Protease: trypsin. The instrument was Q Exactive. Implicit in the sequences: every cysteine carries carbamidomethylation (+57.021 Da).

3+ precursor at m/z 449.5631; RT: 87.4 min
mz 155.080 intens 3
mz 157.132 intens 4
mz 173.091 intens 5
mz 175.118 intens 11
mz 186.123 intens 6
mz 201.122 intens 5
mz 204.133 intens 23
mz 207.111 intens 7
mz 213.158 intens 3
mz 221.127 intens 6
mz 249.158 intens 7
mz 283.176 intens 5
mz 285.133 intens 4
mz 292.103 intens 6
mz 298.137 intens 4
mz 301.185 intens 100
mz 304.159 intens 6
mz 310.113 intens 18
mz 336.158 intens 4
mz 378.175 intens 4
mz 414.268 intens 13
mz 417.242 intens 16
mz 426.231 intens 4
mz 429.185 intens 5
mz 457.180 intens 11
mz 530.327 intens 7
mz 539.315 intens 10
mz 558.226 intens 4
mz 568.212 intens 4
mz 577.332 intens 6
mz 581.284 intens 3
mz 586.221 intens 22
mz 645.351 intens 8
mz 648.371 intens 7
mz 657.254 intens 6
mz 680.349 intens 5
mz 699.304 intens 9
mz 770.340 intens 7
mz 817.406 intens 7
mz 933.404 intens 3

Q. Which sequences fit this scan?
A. GDHFEIAYLPGK, 99%

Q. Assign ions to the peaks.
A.
y3: 301.185
y2: 204.133
b5: 586.221
b3: 310.113
y4: 414.268
b4: 457.180
b6: 699.304
b7: 770.340
y6: 648.371
y5: 577.332
b3-18: 292.103
y2-18: 186.123
y3-18: 283.176
a4: 429.185
a5: 558.226
b5-18: 568.212
int HF: 285.133
b8: 933.404
int PG: 155.080

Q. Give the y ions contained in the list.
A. y2, y3, y4, y5 and y6.